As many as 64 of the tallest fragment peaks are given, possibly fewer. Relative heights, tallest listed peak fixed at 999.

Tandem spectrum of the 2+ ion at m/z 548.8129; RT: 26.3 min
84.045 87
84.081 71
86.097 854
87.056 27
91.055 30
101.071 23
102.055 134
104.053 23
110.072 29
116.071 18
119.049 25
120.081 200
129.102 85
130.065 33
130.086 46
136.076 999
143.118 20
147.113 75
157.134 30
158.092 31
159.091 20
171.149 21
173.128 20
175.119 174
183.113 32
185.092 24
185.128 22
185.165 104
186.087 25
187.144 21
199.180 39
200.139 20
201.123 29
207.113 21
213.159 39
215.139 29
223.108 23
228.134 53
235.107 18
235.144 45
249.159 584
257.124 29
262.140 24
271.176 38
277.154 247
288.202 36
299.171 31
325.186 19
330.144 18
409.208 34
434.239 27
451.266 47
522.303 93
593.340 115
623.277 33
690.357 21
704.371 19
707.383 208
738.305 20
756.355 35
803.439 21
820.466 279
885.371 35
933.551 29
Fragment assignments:
| m/z | ion |
|---|---|
| 175.119 | y1 |
| 288.202 | y2 |
| 451.266 | y3 |
| 522.303 | y4 |
| 593.340 | y5 |
| 707.383 | y6 |
| 820.466 | y7 |
| 933.551 | y8 |
| 277.154 | b2 |
| 158.092 | y1-NH3 |
| 271.176 | y2-NH3 |
| 434.239 | y3-NH3 |
| 690.357 | y6-NH3 |
| 803.439 | y7-NH3 |
| 249.159 | a2 |
| 186.087 | int(NA) |
| 200.139 | int(LN-CO) |
| 207.113 | int(AY-CO) |
| 228.134 | int(LN) |
| 235.107 | int(AY) |
| 257.124 | int(NAA) |
| 299.171 | int(LNA) |
| 86.097 | immonium L/I |
| 87.056 | immonium N |
| 136.076 | immonium Y |
Proposed peptides:
  YLLNAAYLR (prob. 99%)
Calculated mass: 1095.6077 Da; Error: +3.3 ppm; Cleavages seen: 8 of 8; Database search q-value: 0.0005; Order taken from the database: none

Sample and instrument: The proteins had been digested by trypsin. Spectra from Q Exactive, fragmentation method HCD.